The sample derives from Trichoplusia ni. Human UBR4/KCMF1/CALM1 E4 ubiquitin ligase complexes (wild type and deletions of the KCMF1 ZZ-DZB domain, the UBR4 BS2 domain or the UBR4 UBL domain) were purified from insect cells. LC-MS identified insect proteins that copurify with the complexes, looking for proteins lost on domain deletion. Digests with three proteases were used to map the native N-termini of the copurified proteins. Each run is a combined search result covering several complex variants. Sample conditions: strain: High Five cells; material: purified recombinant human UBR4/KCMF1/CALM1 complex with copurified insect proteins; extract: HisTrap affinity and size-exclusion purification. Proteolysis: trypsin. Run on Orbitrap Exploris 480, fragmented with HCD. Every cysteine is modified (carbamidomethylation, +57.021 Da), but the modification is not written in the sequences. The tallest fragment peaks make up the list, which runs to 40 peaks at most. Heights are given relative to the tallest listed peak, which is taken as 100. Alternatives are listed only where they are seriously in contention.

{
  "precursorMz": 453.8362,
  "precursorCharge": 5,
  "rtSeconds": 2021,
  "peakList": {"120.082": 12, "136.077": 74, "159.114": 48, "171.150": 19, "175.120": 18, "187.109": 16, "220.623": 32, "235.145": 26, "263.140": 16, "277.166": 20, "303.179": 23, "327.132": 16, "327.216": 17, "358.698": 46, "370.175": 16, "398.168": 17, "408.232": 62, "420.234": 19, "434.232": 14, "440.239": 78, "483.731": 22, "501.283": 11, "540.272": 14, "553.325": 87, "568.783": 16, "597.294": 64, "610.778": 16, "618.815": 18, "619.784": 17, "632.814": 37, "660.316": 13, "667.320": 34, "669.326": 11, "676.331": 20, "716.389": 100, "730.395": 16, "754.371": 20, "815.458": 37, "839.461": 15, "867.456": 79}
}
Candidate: LMRVETHPN[+0.9840]GGASVVYLHQR (prob. 0.95)
Modified residues: deamidation on N9
Molecular formula: C98H157N31O29S
Theoretical neutral mass: 2264.1484 Da
Share of listed intensity explained: 84%
Backbone bonds with an ion: 13 of 19
Organism: Trichoplusia ni
Observed mass: 2264.145 Da
Order not fixed by the main ion series: L1-T6, P8-N9
Matched peaks:
- 175.120: y1
- 303.179: y2
- 440.239: y3
- 220.623: y3^2
- 553.325: y4
- 277.166: y4^2
- 716.389: y5
- 358.698: y5^2
- 815.458: y6
- 408.232: y6^2
- 501.283: y8^2
- 730.395: b6
- 867.456: b7
- 434.232: b7^2
- 540.272: b9^2
- 568.783: b10^2
- 597.294: b11^2
- 632.814: b12^2
- 676.331: b13^2
- 667.320: b13-H2O^2
- 839.461: a7
- 159.114: int(SV-CO)
- 187.109: int(SV)
- 235.145: int(VY-CO)
- 263.140: int(VY)
- 327.132: int(PN[+0.9840]GG)
- 398.168: int(PN[+0.9840]GGA)
- 136.077: Y immonium